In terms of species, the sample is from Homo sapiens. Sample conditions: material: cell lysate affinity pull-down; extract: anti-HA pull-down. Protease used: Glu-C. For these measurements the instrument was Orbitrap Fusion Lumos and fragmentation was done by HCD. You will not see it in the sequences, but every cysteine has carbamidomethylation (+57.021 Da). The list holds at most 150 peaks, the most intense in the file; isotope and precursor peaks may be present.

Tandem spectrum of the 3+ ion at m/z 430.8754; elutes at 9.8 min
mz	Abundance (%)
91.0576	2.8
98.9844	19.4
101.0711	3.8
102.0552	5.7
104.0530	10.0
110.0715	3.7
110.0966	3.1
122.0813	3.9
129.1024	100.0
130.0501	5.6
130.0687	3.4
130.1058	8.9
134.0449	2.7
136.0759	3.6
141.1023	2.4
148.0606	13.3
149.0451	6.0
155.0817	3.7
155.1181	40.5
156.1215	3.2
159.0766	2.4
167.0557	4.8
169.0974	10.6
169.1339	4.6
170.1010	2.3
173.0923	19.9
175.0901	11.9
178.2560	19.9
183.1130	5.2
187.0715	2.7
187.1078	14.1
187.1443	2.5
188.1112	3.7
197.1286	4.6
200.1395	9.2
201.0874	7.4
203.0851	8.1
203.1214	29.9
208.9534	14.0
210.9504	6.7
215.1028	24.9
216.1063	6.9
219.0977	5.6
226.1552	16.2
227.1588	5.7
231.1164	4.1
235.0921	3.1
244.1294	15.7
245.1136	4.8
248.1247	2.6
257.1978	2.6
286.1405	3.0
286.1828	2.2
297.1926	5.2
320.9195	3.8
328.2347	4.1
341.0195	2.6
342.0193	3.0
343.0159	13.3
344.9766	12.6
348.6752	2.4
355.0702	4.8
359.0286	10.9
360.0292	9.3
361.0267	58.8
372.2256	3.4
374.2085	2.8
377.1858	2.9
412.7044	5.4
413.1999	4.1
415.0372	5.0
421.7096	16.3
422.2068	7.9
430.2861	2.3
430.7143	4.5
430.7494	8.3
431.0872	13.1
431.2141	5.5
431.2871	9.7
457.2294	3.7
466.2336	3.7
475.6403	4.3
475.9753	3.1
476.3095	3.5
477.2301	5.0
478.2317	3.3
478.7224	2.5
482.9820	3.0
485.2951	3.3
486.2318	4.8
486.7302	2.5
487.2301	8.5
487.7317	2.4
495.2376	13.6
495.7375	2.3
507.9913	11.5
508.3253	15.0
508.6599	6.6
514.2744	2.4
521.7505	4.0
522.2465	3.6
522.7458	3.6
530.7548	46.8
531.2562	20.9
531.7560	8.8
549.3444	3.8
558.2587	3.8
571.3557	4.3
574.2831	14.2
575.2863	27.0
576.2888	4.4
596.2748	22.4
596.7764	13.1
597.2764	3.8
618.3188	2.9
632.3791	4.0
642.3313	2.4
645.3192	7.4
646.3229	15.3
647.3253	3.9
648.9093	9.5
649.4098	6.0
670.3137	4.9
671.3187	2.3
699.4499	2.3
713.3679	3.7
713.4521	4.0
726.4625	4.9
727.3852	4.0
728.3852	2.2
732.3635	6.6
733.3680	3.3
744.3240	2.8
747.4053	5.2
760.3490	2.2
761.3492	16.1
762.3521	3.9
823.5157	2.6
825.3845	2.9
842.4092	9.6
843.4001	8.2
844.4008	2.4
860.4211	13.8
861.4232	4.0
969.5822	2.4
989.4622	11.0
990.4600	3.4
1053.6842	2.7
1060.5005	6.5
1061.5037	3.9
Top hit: VMAEQNRKDAE
Confidence: 99%
Alternative assignments: none
Modifications: none; Formula: C51H87N17O20S; Theoretical neutral mass: 1289.6034 Da; Intensity explained: 26%; Measured neutral mass: 1289.604 Da
Ions assigned:
* 101.0711 = imm. Q
* 102.0552 = imm. E
* 104.0530 = imm. M
* 130.0501 = y1-H2O+
* 148.0606 = y1+
* 201.0874 = y2-H2O+
* 203.1214 = a2+
* 219.0977 = y2+
* 231.1164 = b2+
* 421.7096 = y7-H2O++
* 486.2318 = y8-H2O++
* 486.7302 = y8-H2O++ M+1
* 495.2376 = y8++
* 495.7375 = y8++ M+1
* 514.2744 = internal NRKD
* 521.7505 = y9-H2O++
* 530.7548 = y9++
* 531.2562 = y9++ M+1
* 531.7560 = y9++ M+2
* 596.2748 = y10++
* 596.7764 = y10++ M+1
* 597.2764 = y10++ M+2
* 618.3188 = y5+
* 732.3635 = y6+
* 733.3680 = y6+ M+1
* 842.4092 = y7-H2O+
* 843.4001 = y7-NH3+
* 844.4008 = y7-NH3+ M+1
* 860.4211 = y7+
* 861.4232 = y7+ M+1
* 989.4622 = y8+
* 990.4600 = y8+ M+1
* 1060.5005 = y9+
* 1061.5037 = y9+ M+1